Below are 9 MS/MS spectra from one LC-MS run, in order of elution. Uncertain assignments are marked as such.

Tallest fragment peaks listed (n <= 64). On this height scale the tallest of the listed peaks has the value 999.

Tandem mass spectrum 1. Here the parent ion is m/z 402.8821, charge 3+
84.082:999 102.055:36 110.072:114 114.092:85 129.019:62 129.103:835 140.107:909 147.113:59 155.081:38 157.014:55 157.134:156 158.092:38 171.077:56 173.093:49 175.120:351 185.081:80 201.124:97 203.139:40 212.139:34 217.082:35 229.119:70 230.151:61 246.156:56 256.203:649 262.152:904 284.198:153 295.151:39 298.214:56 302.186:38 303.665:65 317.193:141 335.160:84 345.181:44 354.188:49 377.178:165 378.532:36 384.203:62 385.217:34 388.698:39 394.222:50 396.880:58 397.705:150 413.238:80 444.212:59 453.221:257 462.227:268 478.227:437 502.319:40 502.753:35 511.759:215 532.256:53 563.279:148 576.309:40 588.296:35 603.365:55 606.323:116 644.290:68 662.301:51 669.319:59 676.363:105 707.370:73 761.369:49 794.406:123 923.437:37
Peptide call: K[Propionyl]VESTKTDSR
Probability: 90%
Peak labels:
84.082 999 Imm-K-NH3
102.055 36 Imm-E
110.072 114 unassigned
114.092 85 unassigned
129.019 62 unassigned
129.103 835 unassigned
140.107 909 unassigned
147.113 59 unassigned
155.081 38 unassigned
157.014 55 unassigned
157.134 156 a1
158.092 38 y1-NH3
171.077 56 unassigned
173.093 49 unassigned
175.120 351 y1
185.081 80 unassigned
201.124 97 int. VE-CO
203.139 40 unassigned
212.139 34 int. TK-H2O
217.082 35 int. ES
229.119 70 int. VE
230.151 61 int. TK
246.156 56 unassigned
256.203 649 a2
262.152 904 y2
284.198 153 b2
295.151 39 y5-NH3++
298.214 56 unassigned
302.186 38 unassigned
303.665 65 y5++
317.193 141 unassigned
335.160 84 unassigned
345.181 44 y6-H2O++
354.188 49 y6++
377.178 165 y3
378.532 36 unassigned
384.203 62 unassigned
385.217 34 unassigned
388.698 39 y7-H2O++
394.222 50 unassigned
396.880 58 prec-H2O+++
397.705 150 y7++
413.238 80 b3
444.212 59 unassigned
453.221 257 y8-H2O++
462.227 268 y8++
478.227 437 y4
502.319 40 unassigned
502.753 35 y9-H2O++
511.759 215 y9++
532.256 53 unassigned
563.279 148 unassigned
576.309 40 unassigned
588.296 35 unassigned
603.365 55 unassigned
606.323 116 y5
644.290 68 unassigned
662.301 51 unassigned
669.319 59 unassigned
676.363 105 unassigned
707.370 73 y6
761.369 49 unassigned
794.406 123 y7
923.437 37 y8

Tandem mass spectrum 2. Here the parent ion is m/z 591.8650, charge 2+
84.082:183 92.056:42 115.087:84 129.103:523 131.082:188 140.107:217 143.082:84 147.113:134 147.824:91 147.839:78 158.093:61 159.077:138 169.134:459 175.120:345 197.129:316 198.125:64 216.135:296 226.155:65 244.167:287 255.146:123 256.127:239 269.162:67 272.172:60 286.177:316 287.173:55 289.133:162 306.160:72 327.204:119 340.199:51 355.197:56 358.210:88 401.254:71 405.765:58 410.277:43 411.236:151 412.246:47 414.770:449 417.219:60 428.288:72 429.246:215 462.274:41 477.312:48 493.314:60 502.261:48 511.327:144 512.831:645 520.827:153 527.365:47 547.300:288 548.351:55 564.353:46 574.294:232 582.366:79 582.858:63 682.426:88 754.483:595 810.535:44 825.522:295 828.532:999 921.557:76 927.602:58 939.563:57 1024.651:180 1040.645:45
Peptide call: AASKAPTKK[Propionyl]PK
Probability: 90%
Peak labels:
84.082 183 Imm-K-NH3
92.056 42 unassigned
115.087 84 a2
129.103 523 y1-H2O
131.082 188 unassigned
140.107 217 unassigned
143.082 84 b2
147.113 134 y1
147.824 91 unassigned
147.839 78 unassigned
158.093 61 unassigned
159.077 138 unassigned
169.134 459 unassigned
175.120 345 unassigned
197.129 316 unassigned
198.125 64 unassigned
216.135 296 unassigned
226.155 65 y2-H2O
244.167 287 y2
255.146 123 unassigned
256.127 239 unassigned
269.162 67 int. ASK-H2O
272.172 60 unassigned
286.177 316 unassigned
287.173 55 int. ASK
289.133 162 unassigned
306.160 72 unassigned
327.204 119 int. PTK
340.199 51 b4-H2O
355.197 56 unassigned
358.210 88 b4
401.254 71 a5
405.765 58 unassigned
410.277 43 y3-H2O
411.236 151 b5-H2O
412.246 47 unassigned
414.770 449 unassigned
417.219 60 unassigned
428.288 72 y3
429.246 215 b5
462.274 41 unassigned
477.312 48 y8++
493.314 60 unassigned
502.261 48 unassigned
511.327 144 int. PTKK[Propionyl]
512.831 645 unassigned
520.827 153 y9++
527.365 47 unassigned
547.300 288 unassigned
548.351 55 unassigned
564.353 46 unassigned
574.294 232 unassigned
582.366 79 unassigned
582.858 63 prec-H2O++
682.426 88 unassigned
754.483 595 y6
810.535 44 unassigned
825.522 295 y7
828.532 999 unassigned
921.557 76 b9-H2O
927.602 58 unassigned
939.563 57 b9
1024.651 180 unassigned
1040.645 45 y9

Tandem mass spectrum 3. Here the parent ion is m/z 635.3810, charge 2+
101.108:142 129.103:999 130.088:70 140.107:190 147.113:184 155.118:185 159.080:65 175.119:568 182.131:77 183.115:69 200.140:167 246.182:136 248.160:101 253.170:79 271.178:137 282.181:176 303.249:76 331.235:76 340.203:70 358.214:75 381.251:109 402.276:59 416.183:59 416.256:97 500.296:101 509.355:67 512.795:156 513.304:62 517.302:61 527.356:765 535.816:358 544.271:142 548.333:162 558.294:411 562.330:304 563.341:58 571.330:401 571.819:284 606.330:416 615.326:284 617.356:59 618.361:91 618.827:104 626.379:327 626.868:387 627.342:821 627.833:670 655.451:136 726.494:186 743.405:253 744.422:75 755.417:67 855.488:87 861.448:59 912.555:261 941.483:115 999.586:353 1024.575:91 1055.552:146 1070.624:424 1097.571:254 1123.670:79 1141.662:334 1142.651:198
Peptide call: KAASGEAKPK[Propionyl]VK
Probability: 90%
Peak labels:
101.108 142 a1
129.103 999 y1-H2O
130.088 70 y1-NH3
140.107 190 unassigned
147.113 184 y1
155.118 185 unassigned
159.080 65 unassigned
175.119 568 unassigned
182.131 77 b2-H2O
183.115 69 b2-NH3
200.140 167 b2
246.182 136 y2
248.160 101 unassigned
253.170 79 b3-H2O
271.178 137 b3
282.181 176 int. PK[Propionyl]
303.249 76 unassigned
331.235 76 unassigned
340.203 70 b4-H2O
358.214 75 unassigned
381.251 109 int. PK[Propionyl]V
402.276 59 unassigned
416.183 59 unassigned
416.256 97 unassigned
500.296 101 y9++
509.355 67 unassigned
512.795 156 b10++
513.304 62 unassigned
517.302 61 unassigned
527.356 765 y4
535.816 358 y10++
544.271 142 b6
548.333 162 unassigned
558.294 411 unassigned
562.330 304 b11++
563.341 58 unassigned
571.330 401 y11++
571.819 284 unassigned
606.330 416 unassigned
615.326 284 unassigned
617.356 59 unassigned
618.361 91 unassigned
618.827 104 unassigned
626.379 327 prec-H2O++
626.868 387 prec-NH3++
627.342 821 unassigned
627.833 670 unassigned
655.451 136 y5
726.494 186 y6
743.405 253 b8
744.422 75 unassigned
755.417 67 unassigned
855.488 87 unassigned
861.448 59 unassigned
912.555 261 y8
941.483 115 unassigned
999.586 353 y9
1024.575 91 b10
1055.552 146 unassigned
1070.624 424 y10
1097.571 254 unassigned
1123.670 79 unassigned
1141.662 334 y11
1142.651 198 unassigned

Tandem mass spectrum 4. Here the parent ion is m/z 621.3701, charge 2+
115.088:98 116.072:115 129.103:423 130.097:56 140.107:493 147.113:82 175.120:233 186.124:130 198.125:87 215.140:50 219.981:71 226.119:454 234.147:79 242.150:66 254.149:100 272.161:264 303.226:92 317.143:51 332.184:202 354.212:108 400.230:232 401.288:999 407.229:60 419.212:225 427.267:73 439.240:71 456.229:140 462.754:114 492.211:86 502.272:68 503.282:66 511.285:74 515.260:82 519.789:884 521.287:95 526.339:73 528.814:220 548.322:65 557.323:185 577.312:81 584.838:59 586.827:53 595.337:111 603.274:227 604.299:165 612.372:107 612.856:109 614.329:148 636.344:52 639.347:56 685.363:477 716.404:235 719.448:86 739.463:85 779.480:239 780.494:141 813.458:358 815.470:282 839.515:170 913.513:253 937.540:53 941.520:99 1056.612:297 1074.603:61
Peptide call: GKGK[Propionyl]VGRPTASK
Probability: 80%
Peak labels:
115.088 98 unassigned
116.072 115 unassigned
129.103 423 y1-H2O
130.097 56 unassigned
140.107 493 unassigned
147.113 82 y1
175.120 233 unassigned
186.124 130 b2
198.125 87 unassigned
215.140 50 unassigned
219.981 71 unassigned
226.119 454 b3-NH3
234.147 79 y2
242.150 66 unassigned
254.149 100 unassigned
272.161 264 unassigned
303.226 92 unassigned
317.143 51 unassigned
332.184 202 unassigned
354.212 108 unassigned
400.230 232 unassigned
401.288 999 unassigned
407.229 60 unassigned
419.212 225 unassigned
427.267 73 b4
439.240 71 unassigned
456.229 140 unassigned
462.754 114 unassigned
492.211 86 unassigned
502.272 68 unassigned
503.282 66 y5
511.285 74 unassigned
515.260 82 unassigned
519.789 884 unassigned
521.287 95 unassigned
526.339 73 b5
528.814 220 y10++
548.322 65 b11++
557.323 185 unassigned
577.312 81 unassigned
584.838 59 unassigned
586.827 53 unassigned
595.337 111 unassigned
603.274 227 unassigned
604.299 165 unassigned
612.372 107 prec-H2O++
612.856 109 prec-NH3++
614.329 148 unassigned
636.344 52 unassigned
639.347 56 unassigned
685.363 477 unassigned
716.404 235 y7
719.448 86 unassigned
739.463 85 b7
779.480 239 unassigned
780.494 141 unassigned
813.458 358 unassigned
815.470 282 y8
839.515 170 unassigned
913.513 253 unassigned
937.540 53 b9
941.520 99 unassigned
1056.612 297 y10
1074.603 61 unassigned

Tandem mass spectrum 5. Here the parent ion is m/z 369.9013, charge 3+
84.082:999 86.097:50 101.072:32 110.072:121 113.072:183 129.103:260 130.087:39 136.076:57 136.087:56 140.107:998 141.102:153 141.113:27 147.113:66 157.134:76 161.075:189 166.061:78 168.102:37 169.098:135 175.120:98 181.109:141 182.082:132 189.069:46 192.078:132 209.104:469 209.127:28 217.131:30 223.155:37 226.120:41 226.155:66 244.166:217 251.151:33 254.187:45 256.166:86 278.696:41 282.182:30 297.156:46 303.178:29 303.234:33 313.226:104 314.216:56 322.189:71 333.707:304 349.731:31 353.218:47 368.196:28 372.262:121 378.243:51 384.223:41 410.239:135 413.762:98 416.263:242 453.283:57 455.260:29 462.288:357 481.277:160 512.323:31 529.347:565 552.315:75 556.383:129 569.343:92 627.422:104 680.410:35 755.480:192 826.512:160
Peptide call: [Propionyl]-KPAGAAK[Propionyl]KPK
Probability: 50%
Could also be: K[Propionyl]PAGAAK[Propionyl]KPK (confidence 35%)
Positional isomers that this scan does not fully resolve.
Peak labels for the first candidate:
84.082 999 Imm-K-NH3
86.097 50 unassigned
101.072 32 unassigned
110.072 121 unassigned
113.072 183 unassigned
129.103 260 y1-H2O
130.087 39 y1-NH3
136.076 57 unassigned
136.087 56 unassigned
140.107 998 unassigned
141.102 153 unassigned
141.113 27 unassigned
147.113 66 y1
157.134 76 a1
161.075 189 unassigned
166.061 78 unassigned
168.102 37 unassigned
169.098 135 unassigned
175.120 98 unassigned
181.109 141 unassigned
182.082 132 unassigned
189.069 46 unassigned
192.078 132 unassigned
209.104 469 unassigned
209.127 28 unassigned
217.131 30 unassigned
223.155 37 unassigned
226.120 41 int. PAG
226.155 66 y2-H2O
244.166 217 y2
251.151 33 unassigned
254.187 45 a2
256.166 86 unassigned
278.696 41 y4++
282.182 30 b2
297.156 46 int. PAGA
303.178 29 unassigned
303.234 33 unassigned
313.226 104 unassigned
314.216 56 y5++
322.189 71 unassigned
333.707 304 unassigned
349.731 31 y6++
353.218 47 b3
368.196 28 int. PAGAA
372.262 121 y3
378.243 51 y7++
384.223 41 int. GAAK[Propionyl]
410.239 135 b4
413.762 98 y8++
416.263 242 unassigned
453.283 57 a5
455.260 29 unassigned
462.288 357 y9++
481.277 160 b5
512.323 31 unassigned
529.347 565 unassigned
552.315 75 b6
556.383 129 y4
569.343 92 unassigned
627.422 104 y5
680.410 35 unassigned
755.480 192 y7
826.512 160 y8

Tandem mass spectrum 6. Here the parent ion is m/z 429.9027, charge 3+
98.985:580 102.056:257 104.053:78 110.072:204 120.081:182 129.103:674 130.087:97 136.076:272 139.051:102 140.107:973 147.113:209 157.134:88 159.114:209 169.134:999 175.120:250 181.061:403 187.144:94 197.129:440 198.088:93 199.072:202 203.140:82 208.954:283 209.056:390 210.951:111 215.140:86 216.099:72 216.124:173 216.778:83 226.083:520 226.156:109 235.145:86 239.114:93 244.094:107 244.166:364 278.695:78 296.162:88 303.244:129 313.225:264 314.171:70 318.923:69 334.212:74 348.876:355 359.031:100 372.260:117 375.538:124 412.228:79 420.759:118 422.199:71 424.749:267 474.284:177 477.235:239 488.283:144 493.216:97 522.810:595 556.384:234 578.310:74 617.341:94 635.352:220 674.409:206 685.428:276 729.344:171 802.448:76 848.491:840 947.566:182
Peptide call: ENPVYEK[Propionyl]KPK
Probability: 85%
Could also be: ENPVYEKK[Propionyl]PK (confidence 5%)
Positional isomers that this scan does not fully resolve.
Peak labels for the first candidate:
98.985 580 unassigned
102.056 257 a1
104.053 78 unassigned
110.072 204 unassigned
120.081 182 unassigned
129.103 674 y1-H2O
130.087 97 y1-NH3
136.076 272 Imm-Y
139.051 102 unassigned
140.107 973 unassigned
147.113 209 y1
157.134 88 unassigned
159.114 209 unassigned
169.134 999 unassigned
175.120 250 unassigned
181.061 403 unassigned
187.144 94 unassigned
197.129 440 unassigned
198.088 93 unassigned
199.072 202 unassigned
203.140 82 unassigned
208.954 283 unassigned
209.056 390 unassigned
210.951 111 unassigned
215.140 86 unassigned
216.099 72 a2
216.124 173 unassigned
216.778 83 unassigned
226.083 520 b2-H2O
226.156 109 y2-H2O
235.145 86 unassigned
239.114 93 unassigned
244.094 107 b2
244.166 364 y2
278.695 78 y4++
296.162 88 unassigned
303.244 129 unassigned
313.225 264 unassigned
314.171 70 unassigned
318.923 69 unassigned
334.212 74 y5-H2O++
348.876 355 y8+++
359.031 100 unassigned
372.260 117 y3
375.538 124 unassigned
412.228 79 unassigned
420.759 118 unassigned
422.199 71 unassigned
424.749 267 y6++
474.284 177 y7++
477.235 239 int. YEK[Propionyl]
488.283 144 unassigned
493.216 97 unassigned
522.810 595 y8++
556.384 234 y4
578.310 74 unassigned
617.341 94 unassigned
635.352 220 unassigned
674.409 206 unassigned
685.428 276 y5
729.344 171 unassigned
802.448 76 unassigned
848.491 840 y6
947.566 182 y7

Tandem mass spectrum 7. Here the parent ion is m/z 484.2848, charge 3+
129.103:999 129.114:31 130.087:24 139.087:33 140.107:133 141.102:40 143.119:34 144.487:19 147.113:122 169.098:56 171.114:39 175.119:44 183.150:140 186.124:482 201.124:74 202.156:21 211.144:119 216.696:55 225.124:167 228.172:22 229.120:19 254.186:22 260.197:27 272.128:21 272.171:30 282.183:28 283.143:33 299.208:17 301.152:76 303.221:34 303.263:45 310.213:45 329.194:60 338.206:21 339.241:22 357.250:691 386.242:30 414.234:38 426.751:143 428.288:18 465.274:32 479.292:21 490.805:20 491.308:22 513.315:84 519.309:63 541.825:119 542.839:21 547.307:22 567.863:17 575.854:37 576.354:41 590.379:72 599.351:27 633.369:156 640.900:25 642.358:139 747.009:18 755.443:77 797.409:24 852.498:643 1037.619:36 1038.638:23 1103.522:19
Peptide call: GKDIGKPIEK[Propionyl]GPR
Probability: 90%
Peak labels:
129.103 999 unassigned
129.114 31 Imm-R
130.087 24 unassigned
139.087 33 unassigned
140.107 133 unassigned
141.102 40 unassigned
143.119 34 unassigned
144.487 19 unassigned
147.113 122 unassigned
169.098 56 b2-NH3
171.114 39 unassigned
175.119 44 y1
183.150 140 unassigned
186.124 482 b2
201.124 74 unassigned
202.156 21 unassigned
211.144 119 unassigned
216.696 55 unassigned
225.124 167 unassigned
228.172 22 unassigned
229.120 19 unassigned
254.186 22 unassigned
260.197 27 unassigned
272.128 21 unassigned
272.171 30 y2
282.183 28 unassigned
283.143 33 b3-H2O
299.208 17 int. IGK
301.152 76 b3
303.221 34 unassigned
303.263 45 unassigned
310.213 45 unassigned
329.194 60 y3
338.206 21 unassigned
339.241 22 int. KPI
357.250 691 unassigned
386.242 30 a4
414.234 38 b4
426.751 143 y7++
428.288 18 unassigned
465.274 32 unassigned
479.292 21 unassigned
490.805 20 y8++
491.308 22 y8++ 13C
513.315 84 y4
519.309 63 y9++
541.825 119 unassigned
542.839 21 unassigned
547.307 22 unassigned
567.863 17 unassigned
575.854 37 y10++
576.354 41 y10++ 13C
590.379 72 unassigned
599.351 27 b6
633.369 156 y11++
640.900 25 unassigned
642.358 139 y5
747.009 18 unassigned
755.443 77 y6
797.409 24 unassigned
852.498 643 y7
1037.619 36 y9
1038.638 23 unassigned
1103.522 19 unassigned

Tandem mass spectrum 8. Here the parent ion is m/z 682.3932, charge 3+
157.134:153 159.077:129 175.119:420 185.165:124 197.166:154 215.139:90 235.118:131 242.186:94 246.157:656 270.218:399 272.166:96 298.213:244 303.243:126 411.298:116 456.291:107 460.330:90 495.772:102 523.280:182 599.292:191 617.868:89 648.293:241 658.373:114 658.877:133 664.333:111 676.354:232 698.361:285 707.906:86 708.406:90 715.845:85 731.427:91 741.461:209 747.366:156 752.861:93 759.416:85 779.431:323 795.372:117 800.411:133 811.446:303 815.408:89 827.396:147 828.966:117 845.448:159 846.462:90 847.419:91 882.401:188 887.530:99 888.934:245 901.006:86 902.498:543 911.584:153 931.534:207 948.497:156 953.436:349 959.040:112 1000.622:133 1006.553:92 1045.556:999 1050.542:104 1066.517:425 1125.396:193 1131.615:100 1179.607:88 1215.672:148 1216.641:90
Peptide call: KIFVGTK[Propionyl]GIPHLVTHDAR
Probability: 85%
Peak labels:
157.134 153 unassigned
159.077 129 int. GT
175.119 420 y1
185.165 124 unassigned
197.166 154 unassigned
215.139 90 unassigned
235.118 131 int. PH
242.186 94 b2
246.157 656 y2
270.218 399 unassigned
272.166 96 unassigned
298.213 244 unassigned
303.243 126 unassigned
411.298 116 unassigned
456.291 107 unassigned
460.330 90 unassigned
495.772 102 unassigned
523.280 182 y9++
599.292 191 y5
617.868 89 b11++
648.293 241 unassigned
658.373 114 unassigned
658.877 133 unassigned
664.333 111 unassigned
676.354 232 unassigned
698.361 285 y6
707.906 86 unassigned
708.406 90 unassigned
715.845 85 unassigned
731.427 91 unassigned
741.461 209 unassigned
747.366 156 unassigned
752.861 93 unassigned
759.416 85 unassigned
779.431 323 y14++
795.372 117 unassigned
800.411 133 unassigned
811.446 303 y7
815.408 89 unassigned
827.396 147 unassigned
828.966 117 y15++
845.448 159 unassigned
846.462 90 unassigned
847.419 91 unassigned
882.401 188 unassigned
887.530 99 b8
888.934 245 unassigned
901.006 86 unassigned
902.498 543 y16++
911.584 153 unassigned
931.534 207 unassigned
948.497 156 y8
953.436 349 unassigned
959.040 112 y17++
1000.622 133 b9
1006.553 92 unassigned
1045.556 999 y9
1050.542 104 unassigned
1066.517 425 unassigned
1125.396 193 unassigned
1131.615 100 unassigned
1179.607 88 unassigned
1215.672 148 y11
1216.641 90 unassigned

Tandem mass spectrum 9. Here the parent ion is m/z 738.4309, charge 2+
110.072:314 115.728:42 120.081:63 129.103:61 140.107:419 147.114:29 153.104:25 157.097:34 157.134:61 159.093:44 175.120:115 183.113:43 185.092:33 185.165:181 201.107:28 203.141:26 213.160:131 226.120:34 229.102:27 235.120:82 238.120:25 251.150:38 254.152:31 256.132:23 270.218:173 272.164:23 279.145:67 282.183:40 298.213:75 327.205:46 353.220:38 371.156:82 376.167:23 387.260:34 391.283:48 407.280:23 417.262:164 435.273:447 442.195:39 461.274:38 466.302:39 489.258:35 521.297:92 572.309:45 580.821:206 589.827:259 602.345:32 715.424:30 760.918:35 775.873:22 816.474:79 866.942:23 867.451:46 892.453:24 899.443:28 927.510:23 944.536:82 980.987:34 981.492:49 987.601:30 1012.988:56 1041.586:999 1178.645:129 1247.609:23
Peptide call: K[Propionyl]IHPQTIIAGWR
Probability: 90%
Peak labels:
110.072 314 Imm-H
115.728 42 unassigned
120.081 63 unassigned
129.103 61 unassigned
140.107 419 unassigned
147.114 29 unassigned
153.104 25 unassigned
157.097 34 unassigned
157.134 61 a1
159.093 44 Imm-W
175.120 115 y1
183.113 43 unassigned
185.092 33 unassigned
185.165 181 unassigned
201.107 28 unassigned
203.141 26 unassigned
213.160 131 unassigned
226.120 34 int. PQ
229.102 27 unassigned
235.120 82 int. HP
238.120 25 unassigned
251.150 38 int. IH
254.152 31 unassigned
256.132 23 unassigned
270.218 173 a2
272.164 23 unassigned
279.145 67 unassigned
282.183 40 unassigned
298.213 75 b2
327.205 46 unassigned
353.220 38 unassigned
371.156 82 unassigned
376.167 23 unassigned
387.260 34 unassigned
391.283 48 unassigned
407.280 23 a3
417.262 164 b3-H2O
435.273 447 b3
442.195 39 unassigned
461.274 38 unassigned
466.302 39 unassigned
489.258 35 y4
521.297 92 y9++
572.309 45 unassigned
580.821 206 y10-H2O++
589.827 259 y10++
602.345 32 y5
715.424 30 y6
760.918 35 unassigned
775.873 22 unassigned
816.474 79 y7
866.942 23 unassigned
867.451 46 unassigned
892.453 24 unassigned
899.443 28 unassigned
927.510 23 y8-NH3
944.536 82 y8
980.987 34 unassigned
981.492 49 unassigned
987.601 30 b8
1012.988 56 unassigned
1041.586 999 y9
1178.645 129 y10
1247.609 23 unassigned

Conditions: Biological source: Homo sapiens. The study asks how pediatric glioma histone H3.3 mutations (K27M, G34R, G34V) affect histone modifications alongside aberrant DNA repair. U2OS cells expressing SNAP-tagged wild-type or mutant H3.3 were extracted, and histone bands were profiled for post-translational modifications by label-free LC-MS/MS, with solvent blanks included. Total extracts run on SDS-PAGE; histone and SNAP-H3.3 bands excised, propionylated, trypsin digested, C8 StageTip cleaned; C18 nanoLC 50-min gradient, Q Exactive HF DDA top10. Sample conditions: strain: U2OS; material: cells (histone gel bands from total extract). Protease for the digest: trypsin. Instrument: Q Exactive HF; fragmentation: HCD.